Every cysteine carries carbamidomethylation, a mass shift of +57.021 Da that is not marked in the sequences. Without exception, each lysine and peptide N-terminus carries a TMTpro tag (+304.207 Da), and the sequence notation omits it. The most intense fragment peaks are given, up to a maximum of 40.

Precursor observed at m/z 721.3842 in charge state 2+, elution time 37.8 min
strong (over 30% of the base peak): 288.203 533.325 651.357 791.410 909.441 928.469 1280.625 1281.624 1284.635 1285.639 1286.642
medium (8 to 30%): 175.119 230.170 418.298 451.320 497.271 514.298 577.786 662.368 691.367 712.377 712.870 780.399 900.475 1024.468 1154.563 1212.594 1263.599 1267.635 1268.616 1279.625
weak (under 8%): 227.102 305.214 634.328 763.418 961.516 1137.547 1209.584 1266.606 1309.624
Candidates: {"LDEEHPELR": "confident"}
Molecular formula: C56[13C]7H101N15[15N]2O21
Calculated monoisotopic mass: 1440.7533 Da
Intensity explained: 53%
Backbone bonds with an ion: 7 of 8
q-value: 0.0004
From protein: Secernin-1 (Scrn1, Q9CZC8)
Location: 197-205
Measured neutral mass: 1440.754 Da
Peak assignments: 909.441 is y7, 651.357 is y5, 288.203 is y2, 791.410 is b4, 533.325 is b2, 928.469 is b5, 175.119 is y1, 1154.563 is b7, 662.368 is b3, 712.870 is precursor-NH3 2+, 514.298 is y4, 1024.468 is y8, 780.399 is y6, 497.271 is y4-NH3, 418.298 is b1, 577.786 is b7 2+, 900.475 is a5, 712.377 is precursor-H2O 2+, 634.328 is b8 2+, 227.102 is internal-PE, 763.418 is a4, 305.214 is tag ion

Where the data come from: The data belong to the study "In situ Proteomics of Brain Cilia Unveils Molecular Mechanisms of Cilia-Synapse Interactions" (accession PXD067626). Organism: Mus musculus. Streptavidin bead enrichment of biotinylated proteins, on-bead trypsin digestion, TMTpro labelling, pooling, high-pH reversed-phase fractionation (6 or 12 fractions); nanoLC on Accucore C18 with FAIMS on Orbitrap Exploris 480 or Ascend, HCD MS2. Sample conditions: extract: streptavidin-enriched biotinylated proteins; fraction: fraction 1. The protein sample was treated with trypsin for digestion. Frag. method: HCD.